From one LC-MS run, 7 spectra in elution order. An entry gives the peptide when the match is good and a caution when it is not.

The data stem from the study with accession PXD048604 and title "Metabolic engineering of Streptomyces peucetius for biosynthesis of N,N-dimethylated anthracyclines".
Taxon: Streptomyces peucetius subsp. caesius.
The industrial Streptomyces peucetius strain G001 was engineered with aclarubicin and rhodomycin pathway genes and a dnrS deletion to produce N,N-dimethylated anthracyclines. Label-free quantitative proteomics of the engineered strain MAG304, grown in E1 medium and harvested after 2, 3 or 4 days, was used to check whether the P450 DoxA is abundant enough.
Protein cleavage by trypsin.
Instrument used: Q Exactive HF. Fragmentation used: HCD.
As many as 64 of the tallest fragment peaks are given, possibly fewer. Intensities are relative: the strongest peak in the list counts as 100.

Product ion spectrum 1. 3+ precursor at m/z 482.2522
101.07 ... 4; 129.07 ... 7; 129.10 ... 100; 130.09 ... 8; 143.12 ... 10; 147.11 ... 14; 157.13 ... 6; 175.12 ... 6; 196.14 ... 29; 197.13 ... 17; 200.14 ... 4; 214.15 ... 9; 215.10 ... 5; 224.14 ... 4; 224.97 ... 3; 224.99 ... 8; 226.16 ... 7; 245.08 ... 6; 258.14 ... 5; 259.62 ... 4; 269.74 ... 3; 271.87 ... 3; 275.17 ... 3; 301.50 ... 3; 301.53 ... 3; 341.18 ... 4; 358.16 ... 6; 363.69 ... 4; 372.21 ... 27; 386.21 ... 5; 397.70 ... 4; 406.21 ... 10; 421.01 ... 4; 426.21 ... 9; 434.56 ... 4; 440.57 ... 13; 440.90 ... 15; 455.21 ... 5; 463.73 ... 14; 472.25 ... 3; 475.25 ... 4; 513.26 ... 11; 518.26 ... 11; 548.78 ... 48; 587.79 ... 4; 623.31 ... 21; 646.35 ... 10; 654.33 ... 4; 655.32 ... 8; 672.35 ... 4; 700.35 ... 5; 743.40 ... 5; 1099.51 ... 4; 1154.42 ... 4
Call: no peptide assigned
Precursor neutral mass: 1443.735 Da

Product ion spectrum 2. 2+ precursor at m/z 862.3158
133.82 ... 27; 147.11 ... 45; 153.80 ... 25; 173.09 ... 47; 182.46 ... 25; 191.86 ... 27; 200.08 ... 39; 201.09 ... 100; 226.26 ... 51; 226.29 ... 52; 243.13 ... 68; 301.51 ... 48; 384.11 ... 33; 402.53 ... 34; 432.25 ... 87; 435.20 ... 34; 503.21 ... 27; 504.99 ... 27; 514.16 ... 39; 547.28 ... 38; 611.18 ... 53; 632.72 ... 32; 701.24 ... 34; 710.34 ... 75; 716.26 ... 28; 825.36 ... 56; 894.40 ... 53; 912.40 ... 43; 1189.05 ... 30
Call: unidentified
Precursor neutral mass: 1722.617 Da

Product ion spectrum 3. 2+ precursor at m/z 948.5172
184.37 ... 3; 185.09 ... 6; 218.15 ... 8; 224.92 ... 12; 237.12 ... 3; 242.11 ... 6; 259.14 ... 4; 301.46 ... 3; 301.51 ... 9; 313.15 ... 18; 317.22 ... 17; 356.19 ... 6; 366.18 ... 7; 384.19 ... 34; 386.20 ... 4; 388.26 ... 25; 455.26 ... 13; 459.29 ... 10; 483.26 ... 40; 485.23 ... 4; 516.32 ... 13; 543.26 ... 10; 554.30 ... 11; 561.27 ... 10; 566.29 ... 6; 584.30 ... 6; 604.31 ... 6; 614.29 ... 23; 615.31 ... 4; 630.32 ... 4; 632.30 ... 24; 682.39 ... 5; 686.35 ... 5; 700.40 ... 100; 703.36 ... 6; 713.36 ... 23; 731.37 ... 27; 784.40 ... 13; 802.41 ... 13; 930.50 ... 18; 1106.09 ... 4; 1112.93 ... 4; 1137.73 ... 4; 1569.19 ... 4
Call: unassigned
Precursor neutral mass: 1895.020 Da

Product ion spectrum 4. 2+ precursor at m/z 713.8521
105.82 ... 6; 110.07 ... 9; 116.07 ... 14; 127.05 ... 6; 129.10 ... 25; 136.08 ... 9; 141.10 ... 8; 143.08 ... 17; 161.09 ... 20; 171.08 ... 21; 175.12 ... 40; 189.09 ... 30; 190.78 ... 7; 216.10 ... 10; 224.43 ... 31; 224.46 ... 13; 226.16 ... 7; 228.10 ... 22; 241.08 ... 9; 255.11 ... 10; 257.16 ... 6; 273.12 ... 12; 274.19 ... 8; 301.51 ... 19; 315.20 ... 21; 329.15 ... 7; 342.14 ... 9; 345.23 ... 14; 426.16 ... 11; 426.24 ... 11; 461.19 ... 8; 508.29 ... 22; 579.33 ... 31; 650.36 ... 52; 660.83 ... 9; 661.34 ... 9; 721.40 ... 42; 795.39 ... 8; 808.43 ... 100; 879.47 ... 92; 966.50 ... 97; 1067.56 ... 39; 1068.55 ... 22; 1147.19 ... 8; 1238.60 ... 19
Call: no confident match
Precursor neutral mass: 1425.690 Da

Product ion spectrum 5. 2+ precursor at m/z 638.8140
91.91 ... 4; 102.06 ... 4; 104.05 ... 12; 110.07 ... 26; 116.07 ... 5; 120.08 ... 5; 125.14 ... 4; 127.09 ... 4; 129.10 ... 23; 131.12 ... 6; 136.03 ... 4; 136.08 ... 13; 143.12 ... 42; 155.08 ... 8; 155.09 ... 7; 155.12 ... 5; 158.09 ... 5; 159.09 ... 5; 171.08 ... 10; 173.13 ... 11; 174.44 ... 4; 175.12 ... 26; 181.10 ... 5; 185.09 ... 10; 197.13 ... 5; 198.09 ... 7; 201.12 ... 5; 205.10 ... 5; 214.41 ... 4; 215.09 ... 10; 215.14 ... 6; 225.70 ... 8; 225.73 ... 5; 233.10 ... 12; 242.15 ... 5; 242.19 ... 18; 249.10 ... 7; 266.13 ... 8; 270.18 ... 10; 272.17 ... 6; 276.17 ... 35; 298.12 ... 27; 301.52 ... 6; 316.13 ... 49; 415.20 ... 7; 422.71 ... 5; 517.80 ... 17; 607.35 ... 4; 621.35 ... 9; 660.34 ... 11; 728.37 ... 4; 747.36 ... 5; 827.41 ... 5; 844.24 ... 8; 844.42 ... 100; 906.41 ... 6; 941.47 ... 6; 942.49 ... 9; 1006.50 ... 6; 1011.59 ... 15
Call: MTTVPSPTADTR
Reliability: probable
PTMs: none; Chemical formula: C52H89N15O20S; Matched intensity: 44%; Precursor neutral mass: 1275.613 Da
Peak annotations:
m/z 104.05: immonium M
m/z 158.09: y1-NH3+
m/z 173.13: TV-CO internal
m/z 175.12: y1+
m/z 185.09: PS internal
m/z 197.13: VP internal
m/z 201.12: TV internal
m/z 205.10: a2+
m/z 215.09: b2-H2O+
m/z 233.10: b2+
m/z 276.17: y2+
m/z 316.13: b3-H2O+
m/z 415.20: b4-H2O+
m/z 422.71: y8++
m/z 660.34: y6+
m/z 747.36: y7+
m/z 844.42: y8+

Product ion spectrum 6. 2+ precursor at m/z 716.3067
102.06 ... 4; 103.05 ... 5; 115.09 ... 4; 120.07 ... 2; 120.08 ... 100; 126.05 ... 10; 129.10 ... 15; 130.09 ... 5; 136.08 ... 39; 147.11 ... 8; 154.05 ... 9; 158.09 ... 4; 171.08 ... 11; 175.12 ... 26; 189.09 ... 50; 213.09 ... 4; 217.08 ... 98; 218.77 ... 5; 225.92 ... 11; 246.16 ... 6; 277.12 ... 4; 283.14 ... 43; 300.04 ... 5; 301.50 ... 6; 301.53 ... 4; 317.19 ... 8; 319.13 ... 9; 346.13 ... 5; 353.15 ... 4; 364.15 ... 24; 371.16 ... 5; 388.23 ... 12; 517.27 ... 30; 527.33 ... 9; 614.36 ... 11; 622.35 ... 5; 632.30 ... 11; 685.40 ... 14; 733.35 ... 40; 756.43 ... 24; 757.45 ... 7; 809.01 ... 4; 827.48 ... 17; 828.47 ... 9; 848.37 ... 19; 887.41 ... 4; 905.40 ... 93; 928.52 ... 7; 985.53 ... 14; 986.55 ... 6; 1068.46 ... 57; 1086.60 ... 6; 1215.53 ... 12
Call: no peptide assigned
Precursor neutral mass: 1430.599 Da

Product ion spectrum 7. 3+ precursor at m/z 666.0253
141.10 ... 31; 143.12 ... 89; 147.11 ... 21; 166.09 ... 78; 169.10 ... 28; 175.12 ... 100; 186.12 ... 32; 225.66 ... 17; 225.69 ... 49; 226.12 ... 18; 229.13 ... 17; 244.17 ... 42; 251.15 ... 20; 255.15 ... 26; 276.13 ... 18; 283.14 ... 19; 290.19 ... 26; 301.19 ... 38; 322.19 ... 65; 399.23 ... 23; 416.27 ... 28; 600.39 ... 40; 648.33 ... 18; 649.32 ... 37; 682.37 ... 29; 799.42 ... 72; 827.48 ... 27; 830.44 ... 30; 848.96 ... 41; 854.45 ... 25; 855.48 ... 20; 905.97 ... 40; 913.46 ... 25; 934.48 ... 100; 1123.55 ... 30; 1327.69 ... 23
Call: not identified
Precursor neutral mass: 1995.054 Da